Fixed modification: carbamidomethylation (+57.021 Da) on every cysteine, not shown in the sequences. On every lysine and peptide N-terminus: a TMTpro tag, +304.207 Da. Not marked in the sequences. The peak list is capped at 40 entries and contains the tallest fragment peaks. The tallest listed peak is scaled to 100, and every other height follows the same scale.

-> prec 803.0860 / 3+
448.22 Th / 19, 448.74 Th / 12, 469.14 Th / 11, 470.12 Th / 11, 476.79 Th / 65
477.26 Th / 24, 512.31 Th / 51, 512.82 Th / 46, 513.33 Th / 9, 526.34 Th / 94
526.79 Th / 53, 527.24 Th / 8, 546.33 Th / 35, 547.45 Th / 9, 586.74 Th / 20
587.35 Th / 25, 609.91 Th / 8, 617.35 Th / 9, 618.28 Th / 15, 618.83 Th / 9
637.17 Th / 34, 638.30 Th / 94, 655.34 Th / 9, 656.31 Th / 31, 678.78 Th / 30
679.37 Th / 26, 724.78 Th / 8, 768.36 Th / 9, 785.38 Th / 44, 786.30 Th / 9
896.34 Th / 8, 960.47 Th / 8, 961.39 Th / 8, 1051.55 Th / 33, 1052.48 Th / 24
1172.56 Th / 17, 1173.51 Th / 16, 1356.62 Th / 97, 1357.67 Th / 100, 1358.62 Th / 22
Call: LQPHDGVPSPDDLDELLSR [strong]
PTMs: only the fixed ones
Formula: C98[13C]7H168N26[15N]2O36
Theoretical neutral mass: 2406.2352 Da
Precursor error: +0.4 ppm
Matched intensity: 51%
Bonds covered: 7 of 18
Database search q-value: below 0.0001
Protein match: cAMP-binding proteins-catabolite gene activator and regulatory subunit of cAMP-dependent protein kinase (KY5_5379, A0A291QFU9)
Protein positions: 317-335
Species: Streptomyces formicae
Observed mass: 2406.236 Da
Order taken from the database: L1-Q2, P3-D5, P8-S9, P10-D11, D12-D14, E15-R19
Explained peaks: b5^2+ 448.22, b6^2+ 476.79, b7^2+ 526.34, b2 546.33, b2 13C 547.45, y10^2+ 586.74, y5 617.35, b9^2+ 618.28, y12^2+ 678.78, b11^2+ 724.78, b14^2+ 896.34, y8 or b15^2+ 960.47, b7 1051.55, b7 13C 1052.48, y10 1172.56, y12 1356.62, y12 13C 1357.67

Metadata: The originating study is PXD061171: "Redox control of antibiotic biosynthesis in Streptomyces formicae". Sample origin: Streptomyces formicae. The digestion used trypsin. The spectra come from Orbitrap Eclipse, and fragmentation was by CID. Expect fragment mass errors of up to 0.5 m/z.